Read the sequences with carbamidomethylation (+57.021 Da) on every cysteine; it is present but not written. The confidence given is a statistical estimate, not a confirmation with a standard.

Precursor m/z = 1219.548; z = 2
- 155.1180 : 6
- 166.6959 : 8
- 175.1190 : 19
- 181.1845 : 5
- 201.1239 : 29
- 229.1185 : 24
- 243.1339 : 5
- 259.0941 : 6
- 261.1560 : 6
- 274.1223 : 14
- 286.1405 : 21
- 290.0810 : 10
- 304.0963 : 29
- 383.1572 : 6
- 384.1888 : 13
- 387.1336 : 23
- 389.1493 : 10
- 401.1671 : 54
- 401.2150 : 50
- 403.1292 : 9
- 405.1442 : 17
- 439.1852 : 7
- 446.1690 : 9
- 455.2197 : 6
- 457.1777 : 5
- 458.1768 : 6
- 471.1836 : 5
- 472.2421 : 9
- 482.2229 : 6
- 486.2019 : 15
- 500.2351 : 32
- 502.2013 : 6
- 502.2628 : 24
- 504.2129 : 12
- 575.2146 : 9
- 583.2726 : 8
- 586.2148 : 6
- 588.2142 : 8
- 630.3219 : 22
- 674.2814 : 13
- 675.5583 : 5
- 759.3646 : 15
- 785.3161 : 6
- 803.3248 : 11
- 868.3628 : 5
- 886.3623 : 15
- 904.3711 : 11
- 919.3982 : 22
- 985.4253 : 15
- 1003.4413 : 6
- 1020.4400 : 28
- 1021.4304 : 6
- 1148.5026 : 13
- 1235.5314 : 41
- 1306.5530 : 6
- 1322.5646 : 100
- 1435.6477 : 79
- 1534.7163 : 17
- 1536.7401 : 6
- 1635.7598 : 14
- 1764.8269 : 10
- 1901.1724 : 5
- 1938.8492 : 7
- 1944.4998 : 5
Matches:
1. (+43.01)-DLGDVMETVLSSQTCEQTPER (0.98)
Modifications: carbamylation on the N-terminus
Theoretical neutral mass: 2437.0737 Da
Backbone bonds with an ion: 14 of 20
Species: Homo sapiens
Observed mass: 2437.081 Da
Assigned peaks: y1 (175.1190); y3 (401.2150); y4 (502.2628); y5 (630.3219); y6 (759.3646); y7 (919.3982); y8 (1020.4400); y9 (1148.5026); y10 (1235.5314); y11 (1322.5646); y12 (1435.6477); y13 (1534.7163); y14 (1635.7598); b6 (674.2814); b7 (803.3248); b8 (904.3711); b9 (1003.4413); y3-NH3 (384.1888); b7-H2O (785.3161); b8-H2O (886.3623); b9-H2O (985.4253); TV internal (201.1239); LGD internal (286.1405); CE internal (290.0810)

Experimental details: Source organism: Homo sapiens. Protein digestion was performed with trypsin. The fragments were produced by HCD.